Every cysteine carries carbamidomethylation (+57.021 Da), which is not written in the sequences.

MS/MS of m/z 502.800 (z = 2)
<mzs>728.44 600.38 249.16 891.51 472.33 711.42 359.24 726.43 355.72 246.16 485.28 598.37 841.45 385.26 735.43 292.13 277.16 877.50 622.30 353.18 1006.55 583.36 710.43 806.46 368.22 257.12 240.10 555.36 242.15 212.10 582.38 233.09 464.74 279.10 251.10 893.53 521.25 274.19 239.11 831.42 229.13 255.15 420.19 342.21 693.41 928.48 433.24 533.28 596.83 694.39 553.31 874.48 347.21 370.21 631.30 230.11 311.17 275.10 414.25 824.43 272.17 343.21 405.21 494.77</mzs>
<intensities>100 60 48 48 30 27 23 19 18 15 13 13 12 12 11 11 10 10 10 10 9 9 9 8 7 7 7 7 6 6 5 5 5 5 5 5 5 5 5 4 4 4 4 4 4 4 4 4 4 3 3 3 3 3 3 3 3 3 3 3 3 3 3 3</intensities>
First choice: IYQQILAR
Est. probability: 99%
Alternatives: none
Theoretical neutral mass: 1003.5815 Da
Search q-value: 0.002
Residues whose order the peaks leave open: A7-R8
Annotation:
* 246.16 = y2
* 359.24 = y3
* 472.33 = y4
* 600.38 = y5
* 728.44 = y6
* 891.51 = y7
* 277.16 = b2
* 405.21 = b3
* 229.13 = y2-NH3
* 342.21 = y3-NH3
* 583.36 = y5-NH3
* 711.42 = y6-NH3
* 874.48 = y7-NH3
* 249.16 = a2
* 242.15 = int(QI)
* 257.12 = int(QQ)
* 292.13 = int(YQ)
* 370.21 = int(QQI)
* 420.19 = int(YQQ)

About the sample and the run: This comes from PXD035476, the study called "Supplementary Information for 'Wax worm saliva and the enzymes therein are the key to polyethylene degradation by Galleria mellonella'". The sample derives from Galleria mellonella. Sample details: material: saliva; time: larva; medium: beeswax. Proteins were proteolysed with trypsin. For these measurements the instrument was Q Exactive HF.